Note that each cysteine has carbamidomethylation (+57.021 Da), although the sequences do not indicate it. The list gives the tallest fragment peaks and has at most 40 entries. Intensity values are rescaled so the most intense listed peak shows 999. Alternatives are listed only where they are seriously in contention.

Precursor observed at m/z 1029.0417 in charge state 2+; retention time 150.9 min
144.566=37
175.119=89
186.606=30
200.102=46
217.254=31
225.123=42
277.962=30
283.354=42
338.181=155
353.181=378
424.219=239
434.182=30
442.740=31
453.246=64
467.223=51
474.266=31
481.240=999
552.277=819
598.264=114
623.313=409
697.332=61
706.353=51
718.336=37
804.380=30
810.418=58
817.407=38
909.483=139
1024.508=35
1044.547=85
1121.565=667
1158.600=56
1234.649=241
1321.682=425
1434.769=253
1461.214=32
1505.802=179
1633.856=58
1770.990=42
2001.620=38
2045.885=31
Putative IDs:
* (pyro)-QLQAGAALSLPDVLVMEYR (prob. 0.99)
Formula: C92H149N23O28S | Precursor error: +1.2 ppm | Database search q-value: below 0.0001 | Measured neutral mass: 2056.069 Da | Stretches of unproven order: Q1-L2
Marked peaks: 481.240 = b5+; 552.277 = b6+; 1121.565 = y9+; 1321.682 = y11+; 623.313 = b7+; 353.181 = b3+; 1434.769 = y12+; 1234.649 = y10+; 424.219 = b4+; 1505.802 = y13+; 338.181 = y2+; 909.483 = y7+; 598.264 = y4+; 175.119 = y1+; 453.246 = a5+; 697.332 = y5+; 810.418 = y6+; 1633.856 = y15+; 467.223 = y3+; 200.102 = QA internal; 225.123 = b2+; 1024.508 = y8+

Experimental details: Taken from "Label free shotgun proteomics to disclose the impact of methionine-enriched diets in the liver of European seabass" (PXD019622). The analysed material came from Dicentrarchus labrax. Sample conditions: material: liver; time: 85 days of feeding. The digesting enzyme was trypsin. Instrument of acquisition: Q Exactive.